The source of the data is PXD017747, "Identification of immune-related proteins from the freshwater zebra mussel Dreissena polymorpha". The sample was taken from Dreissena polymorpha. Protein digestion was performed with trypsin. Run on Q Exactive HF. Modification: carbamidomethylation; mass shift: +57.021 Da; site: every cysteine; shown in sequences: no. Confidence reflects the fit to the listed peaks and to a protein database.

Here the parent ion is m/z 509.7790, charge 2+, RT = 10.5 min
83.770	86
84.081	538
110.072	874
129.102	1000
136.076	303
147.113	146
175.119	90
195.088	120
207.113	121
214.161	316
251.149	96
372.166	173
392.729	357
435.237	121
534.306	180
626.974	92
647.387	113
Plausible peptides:
1) YAHIVCKK	secure, 99%
Modified residues: only the fixed ones
Molecular formula: C46H75N13O11S
Calculated mass: 1017.5430 Da
Matched intensity: 85%
Backbone bonds with an ion: 5 of 7
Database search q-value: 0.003
From protein: Small ribosomal subunit protein uS13 (DPMN_152535, A0A9D4FJ26)
Location: 40-47
Fragment annotation: 147.113 -> y1, 435.237 -> y3, 534.306 -> y4, 647.387 -> y5, 392.729 -> y6++, 372.166 -> b3, 129.102 -> y1-H2O, 207.113 -> a2, 251.149 -> internal-HI, 84.081 -> K-NH3 immonium, 110.072 -> H immonium, 136.076 -> Y immonium